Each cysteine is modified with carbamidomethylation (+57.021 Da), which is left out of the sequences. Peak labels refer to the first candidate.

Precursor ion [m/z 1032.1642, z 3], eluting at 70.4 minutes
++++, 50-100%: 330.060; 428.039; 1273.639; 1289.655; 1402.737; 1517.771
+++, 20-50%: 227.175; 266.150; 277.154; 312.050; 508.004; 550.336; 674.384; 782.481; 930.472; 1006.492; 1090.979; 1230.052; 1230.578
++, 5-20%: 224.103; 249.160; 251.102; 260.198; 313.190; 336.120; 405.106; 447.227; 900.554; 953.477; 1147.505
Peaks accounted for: b(2) at 227.175, y(2) at 260.198, internal-CDE at 405.106, internal-PSVY at 447.227, y(5) at 674.384, y(7) at 900.554, y(17)++ at 1090.979, y(10) at 1289.655, y(11) at 1402.737, y(12) at 1517.771
Match: LIAGPSVYICDECVDLCNDIIREEIK
Posterior probability: 90%
Explained intensity: 34% | Backbone bonds with an ion: 8 of 25 | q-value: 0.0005 | Organism: Klebsiella pneumoniae | Observed mass: 3093.471 Da | Stretches of unproven order: A3-I9, C10-V14, C17-D19, R22-E24, I25-K26

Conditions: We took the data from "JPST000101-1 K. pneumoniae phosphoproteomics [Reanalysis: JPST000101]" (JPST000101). Species of origin: Klebsiella pneumoniae. Sample details: extract: phosphopeptide enrichment. Proteins were proteolysed with trypsin. Instrument of acquisition: TripleTOF 5600.